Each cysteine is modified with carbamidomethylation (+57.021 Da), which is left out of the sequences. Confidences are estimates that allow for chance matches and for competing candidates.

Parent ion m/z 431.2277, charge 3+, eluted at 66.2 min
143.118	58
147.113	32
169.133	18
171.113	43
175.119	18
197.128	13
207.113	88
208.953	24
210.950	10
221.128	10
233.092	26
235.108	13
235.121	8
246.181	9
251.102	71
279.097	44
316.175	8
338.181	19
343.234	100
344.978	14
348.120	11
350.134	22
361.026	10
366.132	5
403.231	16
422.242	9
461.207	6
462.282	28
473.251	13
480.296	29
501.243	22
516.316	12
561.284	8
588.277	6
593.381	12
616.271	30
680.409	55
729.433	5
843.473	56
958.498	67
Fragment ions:
* 147.113 = y1
* 246.181 = y2
* 343.234 = y3
* 480.296 = y4
* 593.381 = y5
* 680.409 = y6
* 843.473 = y7
* 422.242 = y7++
* 958.498 = y8
* 561.284 = y9++
* 171.113 = b2
* 462.282 = y4-H2O
* 143.118 = a2
* 169.133 = internal PV-CO
* 197.128 = internal PV
* 207.113 = internal AY-CO
* 233.092 = internal YS-H2O
* 235.108 = internal AY
* 235.121 = internal HP
* 251.102 = internal YS
* 279.097 = internal YD
* 338.181 = internal SIH
* 348.120 = internal DYS-H2O
* 350.134 = internal AYD
* 366.132 = internal DYS
* 501.243 = internal YSIH
Potential peptides:
1) VAYDYSIHPVK 99%
Elemental formula: C61H90N14O17
Precursor mass error: +0.3 ppm
Backbone bonds with an ion: 9 of 10
Protein's organism: Bdellovibrio bacteriovorus

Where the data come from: Sample details: organism: Bdellovibrio bacteriovorus; material: cells; extract: whole cell extract; method: Q Exactive, HCD, 120 min gradient. Proteins were cut into peptides with trypsin. Fragmentation technique: HCD.